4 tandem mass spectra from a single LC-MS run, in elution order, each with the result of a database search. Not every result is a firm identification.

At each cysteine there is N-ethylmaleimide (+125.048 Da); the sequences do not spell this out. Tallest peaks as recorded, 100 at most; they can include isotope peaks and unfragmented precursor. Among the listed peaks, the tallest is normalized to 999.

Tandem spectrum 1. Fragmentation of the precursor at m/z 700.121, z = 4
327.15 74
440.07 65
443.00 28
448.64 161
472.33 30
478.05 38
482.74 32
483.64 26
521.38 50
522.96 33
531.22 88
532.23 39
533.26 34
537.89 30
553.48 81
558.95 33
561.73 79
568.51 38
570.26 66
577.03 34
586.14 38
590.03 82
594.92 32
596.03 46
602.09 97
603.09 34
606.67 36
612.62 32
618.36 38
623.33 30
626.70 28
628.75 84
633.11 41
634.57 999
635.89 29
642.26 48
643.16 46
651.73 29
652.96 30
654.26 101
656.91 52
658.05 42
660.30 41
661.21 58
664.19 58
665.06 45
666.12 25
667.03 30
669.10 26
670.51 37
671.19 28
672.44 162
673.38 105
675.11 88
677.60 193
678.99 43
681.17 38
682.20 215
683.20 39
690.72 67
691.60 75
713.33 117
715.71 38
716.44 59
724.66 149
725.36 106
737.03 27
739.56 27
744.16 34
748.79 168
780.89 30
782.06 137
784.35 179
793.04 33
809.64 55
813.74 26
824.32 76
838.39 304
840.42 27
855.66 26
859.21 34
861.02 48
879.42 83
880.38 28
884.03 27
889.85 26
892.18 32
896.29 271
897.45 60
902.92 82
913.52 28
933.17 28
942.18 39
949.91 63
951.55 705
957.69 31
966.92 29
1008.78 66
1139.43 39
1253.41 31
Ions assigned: none made
Proposed peptide: no peptide assigned

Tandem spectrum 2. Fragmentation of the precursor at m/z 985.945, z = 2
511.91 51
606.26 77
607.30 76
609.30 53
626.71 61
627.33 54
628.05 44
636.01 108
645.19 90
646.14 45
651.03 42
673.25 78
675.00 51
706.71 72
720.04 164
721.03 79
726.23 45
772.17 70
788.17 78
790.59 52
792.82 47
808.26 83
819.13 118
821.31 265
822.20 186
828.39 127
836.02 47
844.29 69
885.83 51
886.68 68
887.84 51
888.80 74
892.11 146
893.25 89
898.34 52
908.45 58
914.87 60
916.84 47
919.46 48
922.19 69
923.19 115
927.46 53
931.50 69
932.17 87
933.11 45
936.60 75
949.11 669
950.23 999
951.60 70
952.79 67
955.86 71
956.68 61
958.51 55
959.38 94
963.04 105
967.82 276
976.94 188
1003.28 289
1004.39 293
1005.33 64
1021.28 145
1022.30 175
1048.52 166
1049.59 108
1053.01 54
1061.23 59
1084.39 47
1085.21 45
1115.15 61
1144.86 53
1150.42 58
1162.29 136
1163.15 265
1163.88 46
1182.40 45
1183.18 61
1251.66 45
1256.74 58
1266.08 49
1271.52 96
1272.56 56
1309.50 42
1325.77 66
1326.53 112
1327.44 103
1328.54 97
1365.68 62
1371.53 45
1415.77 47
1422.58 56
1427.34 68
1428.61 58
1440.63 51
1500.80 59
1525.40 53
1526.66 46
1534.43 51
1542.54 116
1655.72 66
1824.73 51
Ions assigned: none made
Proposed peptide: no confident match

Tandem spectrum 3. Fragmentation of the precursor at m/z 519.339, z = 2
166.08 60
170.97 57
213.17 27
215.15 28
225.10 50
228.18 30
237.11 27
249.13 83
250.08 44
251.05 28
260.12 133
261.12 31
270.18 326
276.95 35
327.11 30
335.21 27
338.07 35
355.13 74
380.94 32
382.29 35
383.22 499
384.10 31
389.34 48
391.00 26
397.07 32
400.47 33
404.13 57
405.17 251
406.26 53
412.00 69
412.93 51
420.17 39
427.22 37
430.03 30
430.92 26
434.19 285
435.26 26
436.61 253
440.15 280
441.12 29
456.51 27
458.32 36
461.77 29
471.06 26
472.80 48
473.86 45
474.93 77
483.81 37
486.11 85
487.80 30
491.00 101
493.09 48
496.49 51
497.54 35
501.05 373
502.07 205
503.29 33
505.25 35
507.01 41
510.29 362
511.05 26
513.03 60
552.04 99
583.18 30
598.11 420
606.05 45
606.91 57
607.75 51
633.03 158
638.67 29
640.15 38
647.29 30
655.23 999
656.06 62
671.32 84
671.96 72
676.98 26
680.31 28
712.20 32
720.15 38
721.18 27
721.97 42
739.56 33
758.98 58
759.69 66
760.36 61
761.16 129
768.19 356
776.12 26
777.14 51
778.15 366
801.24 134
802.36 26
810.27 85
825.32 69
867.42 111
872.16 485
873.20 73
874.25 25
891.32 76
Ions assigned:
260.12 y2
430.03 y4
501.05 y5
598.11 y6
655.23 y7
768.19 y8
867.42 y9
434.19 y9^2
491.00 y10^2
170.97 b2
270.18 b3
383.22 b4
440.15 b5
778.15 b9
891.32 b10
760.36 b9-H2O
355.13 a4
510.29 precursor-H2O^2
384.10 b4 13C
441.12 b5 13C
656.06 y7 13C
Proposed peptide: GIVLGPAAVLK - strong

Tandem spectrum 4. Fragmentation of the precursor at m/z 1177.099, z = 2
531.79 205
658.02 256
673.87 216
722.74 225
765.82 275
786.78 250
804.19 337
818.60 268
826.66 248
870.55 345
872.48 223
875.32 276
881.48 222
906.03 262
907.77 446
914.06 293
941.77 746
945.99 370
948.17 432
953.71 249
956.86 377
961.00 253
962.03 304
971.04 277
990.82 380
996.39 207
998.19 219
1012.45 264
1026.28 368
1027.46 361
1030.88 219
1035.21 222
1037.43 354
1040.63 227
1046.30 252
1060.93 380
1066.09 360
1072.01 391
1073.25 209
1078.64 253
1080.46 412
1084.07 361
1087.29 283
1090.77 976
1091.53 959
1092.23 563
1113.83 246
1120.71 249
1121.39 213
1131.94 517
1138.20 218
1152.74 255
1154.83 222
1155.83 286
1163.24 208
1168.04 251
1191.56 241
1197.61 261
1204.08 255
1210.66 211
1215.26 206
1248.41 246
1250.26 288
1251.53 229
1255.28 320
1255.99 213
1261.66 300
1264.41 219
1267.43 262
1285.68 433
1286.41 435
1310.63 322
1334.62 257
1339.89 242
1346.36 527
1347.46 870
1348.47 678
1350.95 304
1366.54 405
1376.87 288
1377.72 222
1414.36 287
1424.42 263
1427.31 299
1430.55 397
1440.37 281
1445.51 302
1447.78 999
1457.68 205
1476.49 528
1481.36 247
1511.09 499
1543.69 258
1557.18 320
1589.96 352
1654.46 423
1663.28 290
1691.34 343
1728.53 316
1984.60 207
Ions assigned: none made
Proposed peptide: unknown

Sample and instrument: Enzymatic digestion was performed using trypsin. Peptides were fragmented with CID and the spectra were recorded on Orbitrap Fusion Lumos. MS2 resolution: low (0.5 m/z tolerance).